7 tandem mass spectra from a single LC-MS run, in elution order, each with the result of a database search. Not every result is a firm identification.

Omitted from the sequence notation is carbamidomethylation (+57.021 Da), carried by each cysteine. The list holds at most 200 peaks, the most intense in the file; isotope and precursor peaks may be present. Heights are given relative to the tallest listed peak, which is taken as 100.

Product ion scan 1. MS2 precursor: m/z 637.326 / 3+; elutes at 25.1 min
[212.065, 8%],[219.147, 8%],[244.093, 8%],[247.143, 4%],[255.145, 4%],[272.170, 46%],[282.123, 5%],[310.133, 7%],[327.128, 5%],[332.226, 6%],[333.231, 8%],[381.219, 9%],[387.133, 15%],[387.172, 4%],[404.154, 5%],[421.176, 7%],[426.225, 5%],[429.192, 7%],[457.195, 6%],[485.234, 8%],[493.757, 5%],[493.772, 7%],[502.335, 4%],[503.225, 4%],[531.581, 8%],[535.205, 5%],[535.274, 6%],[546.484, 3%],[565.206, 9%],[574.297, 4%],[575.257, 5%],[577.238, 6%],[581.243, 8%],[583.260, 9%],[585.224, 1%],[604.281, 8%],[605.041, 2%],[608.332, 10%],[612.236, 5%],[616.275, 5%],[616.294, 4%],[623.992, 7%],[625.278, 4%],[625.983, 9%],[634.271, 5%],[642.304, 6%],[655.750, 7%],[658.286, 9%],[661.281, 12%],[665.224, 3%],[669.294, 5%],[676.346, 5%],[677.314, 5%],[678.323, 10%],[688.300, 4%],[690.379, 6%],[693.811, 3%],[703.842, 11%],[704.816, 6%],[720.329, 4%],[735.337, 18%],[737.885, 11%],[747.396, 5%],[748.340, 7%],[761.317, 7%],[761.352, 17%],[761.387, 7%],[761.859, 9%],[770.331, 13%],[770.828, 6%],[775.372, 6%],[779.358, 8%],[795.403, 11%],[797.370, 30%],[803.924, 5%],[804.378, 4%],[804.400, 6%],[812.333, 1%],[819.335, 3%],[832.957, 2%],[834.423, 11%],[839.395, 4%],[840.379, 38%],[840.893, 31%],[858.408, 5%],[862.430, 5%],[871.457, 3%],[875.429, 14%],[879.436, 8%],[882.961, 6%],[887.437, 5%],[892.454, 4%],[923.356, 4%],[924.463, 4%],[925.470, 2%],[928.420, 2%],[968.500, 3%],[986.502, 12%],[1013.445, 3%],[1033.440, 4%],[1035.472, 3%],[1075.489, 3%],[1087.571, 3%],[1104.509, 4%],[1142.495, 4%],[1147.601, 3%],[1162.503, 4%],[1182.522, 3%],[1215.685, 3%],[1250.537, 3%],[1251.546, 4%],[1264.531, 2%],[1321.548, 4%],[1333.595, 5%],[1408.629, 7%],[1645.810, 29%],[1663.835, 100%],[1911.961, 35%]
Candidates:
1) FVGNNYKTPEEEGLKGK - high
Identified fragments:
- 1663.835: y15
- 1645.810: y15-H2O
- 986.502: y9
- 737.885: y13-H2O 2+
- 795.403: y14-NH3 2+
- 608.332: y11 2+
- 219.147: a2
- 429.192: EEGL internal
- 1408.629: b12
- 535.274: y10-H2O 2+
- 332.226: y3
- 704.816: b12 2+
- 677.314: b6-H2O
- 493.757: y9 2+
- 247.143: b2
- 502.335: y5
- 924.463: b8
- 871.457: y8-H2O
- 968.500: y9-H2O
- 1087.571: y10
- 925.470: b8 iso1

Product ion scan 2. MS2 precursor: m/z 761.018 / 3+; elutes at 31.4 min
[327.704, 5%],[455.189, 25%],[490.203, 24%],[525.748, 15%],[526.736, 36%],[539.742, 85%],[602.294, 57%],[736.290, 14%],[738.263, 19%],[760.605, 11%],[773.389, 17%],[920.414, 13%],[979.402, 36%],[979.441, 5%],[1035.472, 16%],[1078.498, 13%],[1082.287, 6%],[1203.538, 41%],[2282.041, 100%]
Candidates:
1) MDHSQHTAAVPADAQENSPFK - low
Identified fragments:
- 539.742: b10 2+
- 602.294: y11 2+
- 979.402: b9
- 490.203: b9 2+
- 773.389: y15 2+
- 1035.472: y9
- 736.290: b6

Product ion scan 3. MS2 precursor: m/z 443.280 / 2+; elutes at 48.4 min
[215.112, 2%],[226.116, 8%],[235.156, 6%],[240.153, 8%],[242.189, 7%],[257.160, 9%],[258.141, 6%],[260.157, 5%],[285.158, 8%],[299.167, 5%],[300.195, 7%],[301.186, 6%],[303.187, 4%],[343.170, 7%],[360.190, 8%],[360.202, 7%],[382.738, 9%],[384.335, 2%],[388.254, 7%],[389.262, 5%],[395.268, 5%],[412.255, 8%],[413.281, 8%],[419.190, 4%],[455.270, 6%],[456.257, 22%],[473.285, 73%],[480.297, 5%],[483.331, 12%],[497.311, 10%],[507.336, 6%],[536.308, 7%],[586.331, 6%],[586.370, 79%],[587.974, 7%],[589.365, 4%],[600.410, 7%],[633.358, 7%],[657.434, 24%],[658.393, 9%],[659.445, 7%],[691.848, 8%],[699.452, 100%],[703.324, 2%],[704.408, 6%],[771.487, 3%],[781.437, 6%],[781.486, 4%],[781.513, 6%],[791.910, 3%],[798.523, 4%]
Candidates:
1) SVLIIGAGR - very high
Identified fragments:
- 699.452: y7
- 586.370: y6
- 473.285: y5
- 456.257: y5-NH3
- 413.281: b4
- 343.170: y4-NH3
- 360.202: y4
- 300.195: b3
- 395.268: b4-H2O
- 781.486: y8-NH3
- 798.523: y8
- 215.112: y2-NH3

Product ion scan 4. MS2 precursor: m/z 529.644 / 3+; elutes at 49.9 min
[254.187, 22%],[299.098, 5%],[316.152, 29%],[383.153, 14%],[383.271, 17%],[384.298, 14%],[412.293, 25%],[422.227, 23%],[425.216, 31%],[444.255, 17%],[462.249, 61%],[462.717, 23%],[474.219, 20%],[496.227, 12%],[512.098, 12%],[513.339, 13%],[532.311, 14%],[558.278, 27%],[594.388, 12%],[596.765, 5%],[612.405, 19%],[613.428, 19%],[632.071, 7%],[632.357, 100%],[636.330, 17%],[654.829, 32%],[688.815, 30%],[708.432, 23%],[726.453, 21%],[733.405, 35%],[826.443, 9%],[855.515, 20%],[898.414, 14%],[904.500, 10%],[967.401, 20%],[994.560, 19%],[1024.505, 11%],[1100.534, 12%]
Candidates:
1) KIGIVTNQTGILSDK - high
Identified fragments:
- 632.357: y6
- 462.249: y4
- 733.405: y7
- 412.293: b4
- 422.227: y8-H2O 2+
- 708.432: b7-H2O
- 726.453: b7
- 612.405: b6
- 994.560: b10-H2O
- 636.330: y12-NH3 2+
- 384.298: a4
- 594.388: b6-H2O

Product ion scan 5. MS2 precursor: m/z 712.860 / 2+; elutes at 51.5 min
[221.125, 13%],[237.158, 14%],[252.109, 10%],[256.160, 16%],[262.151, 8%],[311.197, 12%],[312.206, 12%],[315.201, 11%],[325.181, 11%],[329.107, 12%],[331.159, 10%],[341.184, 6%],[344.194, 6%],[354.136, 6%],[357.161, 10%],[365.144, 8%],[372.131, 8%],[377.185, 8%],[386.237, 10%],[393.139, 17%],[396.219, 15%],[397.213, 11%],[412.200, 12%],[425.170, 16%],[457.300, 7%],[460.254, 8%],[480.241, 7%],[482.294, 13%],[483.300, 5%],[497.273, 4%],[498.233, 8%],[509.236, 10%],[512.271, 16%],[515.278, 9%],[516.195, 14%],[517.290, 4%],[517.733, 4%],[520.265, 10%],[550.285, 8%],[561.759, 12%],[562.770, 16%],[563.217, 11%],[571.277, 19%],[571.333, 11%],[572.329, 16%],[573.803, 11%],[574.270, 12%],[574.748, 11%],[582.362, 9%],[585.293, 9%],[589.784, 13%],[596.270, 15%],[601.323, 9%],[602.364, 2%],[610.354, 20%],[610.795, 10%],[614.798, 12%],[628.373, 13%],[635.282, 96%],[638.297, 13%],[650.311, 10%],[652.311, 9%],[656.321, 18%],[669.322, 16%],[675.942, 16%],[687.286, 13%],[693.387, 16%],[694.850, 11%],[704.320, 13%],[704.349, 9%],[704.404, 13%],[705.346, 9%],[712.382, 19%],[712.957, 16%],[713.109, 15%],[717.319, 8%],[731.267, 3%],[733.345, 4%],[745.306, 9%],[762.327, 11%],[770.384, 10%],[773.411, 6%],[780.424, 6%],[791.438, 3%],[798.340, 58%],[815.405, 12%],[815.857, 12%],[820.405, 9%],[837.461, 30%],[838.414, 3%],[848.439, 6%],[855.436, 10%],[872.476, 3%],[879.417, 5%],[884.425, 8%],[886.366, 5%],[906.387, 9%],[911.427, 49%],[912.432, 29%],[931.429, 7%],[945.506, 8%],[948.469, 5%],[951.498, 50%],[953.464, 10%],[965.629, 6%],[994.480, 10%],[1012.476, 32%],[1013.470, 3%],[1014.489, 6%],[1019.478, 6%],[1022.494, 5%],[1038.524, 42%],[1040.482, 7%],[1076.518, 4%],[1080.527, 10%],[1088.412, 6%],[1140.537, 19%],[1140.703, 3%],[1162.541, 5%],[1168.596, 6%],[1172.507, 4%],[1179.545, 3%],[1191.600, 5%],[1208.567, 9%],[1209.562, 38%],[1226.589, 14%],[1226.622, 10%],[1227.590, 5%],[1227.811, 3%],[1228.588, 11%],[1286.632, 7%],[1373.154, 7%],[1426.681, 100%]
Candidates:
1) VVGMSNGSFASQLK - high
Identified fragments:
- 951.498: y9
- 1038.524: y10
- 1209.562: y12-NH3
- 837.461: y8
- 693.387: y6
- 1226.589: y12
- 1208.567: y12-H2O
- 820.405: y8-NH3
- 704.349: prec-NH3 2+
- 585.293: y11 2+
- 780.424: y7
- 1019.478: b11-H2O
- 1227.590: y12 iso1
- 879.417: b9

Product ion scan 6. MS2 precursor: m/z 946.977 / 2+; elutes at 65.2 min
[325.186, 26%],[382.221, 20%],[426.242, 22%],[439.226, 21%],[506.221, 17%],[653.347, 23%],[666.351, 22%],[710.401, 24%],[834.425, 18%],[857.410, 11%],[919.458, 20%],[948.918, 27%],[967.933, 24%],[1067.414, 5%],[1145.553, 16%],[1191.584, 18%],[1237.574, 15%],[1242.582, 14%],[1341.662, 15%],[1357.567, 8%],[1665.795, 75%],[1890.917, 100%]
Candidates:
1) NLPINTPNSEFGAVEYK - high
Identified fragments:
- 1665.795: y15
- 325.186: b3
- 666.351: y6
- 439.226: y3

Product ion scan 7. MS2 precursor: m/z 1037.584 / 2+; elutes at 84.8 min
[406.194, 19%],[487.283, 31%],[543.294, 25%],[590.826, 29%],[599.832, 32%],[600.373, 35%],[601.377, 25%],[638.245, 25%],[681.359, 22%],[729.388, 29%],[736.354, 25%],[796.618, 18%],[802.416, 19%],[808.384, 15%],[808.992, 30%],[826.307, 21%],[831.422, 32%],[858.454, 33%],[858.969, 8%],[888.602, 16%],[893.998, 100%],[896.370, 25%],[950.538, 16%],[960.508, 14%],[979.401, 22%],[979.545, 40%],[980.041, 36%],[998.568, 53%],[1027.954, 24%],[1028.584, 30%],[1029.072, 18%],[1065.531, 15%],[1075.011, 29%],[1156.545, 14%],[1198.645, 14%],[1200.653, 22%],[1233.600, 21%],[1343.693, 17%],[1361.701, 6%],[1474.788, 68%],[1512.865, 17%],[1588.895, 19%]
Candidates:
1) KGAATNTIQIAEYLIQAGLV - high
Identified fragments:
- 893.998: b17 2+
- 1474.788: b14
- 998.568: b10
- 600.373: y6
- 858.454: b16 2+
- 599.832: b12 2+
- 487.283: y5
- 1028.584: prec-H2O 2+
- 590.826: b12-H2O 2+
- 729.388: b14-NH3 2+
- 601.377: y6 iso1
- 543.294: b6
- 681.359: b13 2+
- 1029.072: prec-NH3 2+
- 1343.693: b13-H2O
- 1198.645: b12
- 1361.701: b13

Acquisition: Taxonomy: Flavobacterium johnsoniae. Sample conditions: medium: CYE medium. Cleavage enzyme: trypsin. Instrument: timsTOF Pro.